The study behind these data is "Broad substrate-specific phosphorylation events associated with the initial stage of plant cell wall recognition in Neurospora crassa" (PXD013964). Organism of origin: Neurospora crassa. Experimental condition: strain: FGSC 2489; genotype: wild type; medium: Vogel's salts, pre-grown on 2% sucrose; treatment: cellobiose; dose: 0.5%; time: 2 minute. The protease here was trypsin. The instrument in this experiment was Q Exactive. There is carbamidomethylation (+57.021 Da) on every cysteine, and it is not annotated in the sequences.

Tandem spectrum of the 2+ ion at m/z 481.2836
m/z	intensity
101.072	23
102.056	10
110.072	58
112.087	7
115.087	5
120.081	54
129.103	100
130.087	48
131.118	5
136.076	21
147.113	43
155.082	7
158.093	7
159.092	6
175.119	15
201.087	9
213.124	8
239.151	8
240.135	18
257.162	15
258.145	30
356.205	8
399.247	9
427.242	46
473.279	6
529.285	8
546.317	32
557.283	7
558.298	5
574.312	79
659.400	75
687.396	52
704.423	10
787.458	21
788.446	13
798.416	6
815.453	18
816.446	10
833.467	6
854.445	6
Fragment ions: 147.113 (y1 +K), 356.205 (b3 +RAQ), 427.242 (b4 +A), 574.312 (b5 +F), 687.396 (b6 +L), 815.453 (b7 +Q), 129.103 (y1-18), 130.087 (y1-17), 257.162 (y2-18), 258.145 (y2-17), 557.283 (b5-17), 399.247 (a4), 546.317 (a5), 659.400 (a6), 787.458 (a7), 101.072 (imm(Q)), 112.087 (imm(R-17)), 120.081 (imm(F))
Potential peptides:
* RAQAFLQK	99%
Modified residues: none
Formula: C43H72N14O11
Calculated mass: 960.5505 Da
Error: +2.2 ppm
Intensity explained: 73%
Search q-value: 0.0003
Protein's organism: Neurospora crassa
Neutral mass: 960.553 Da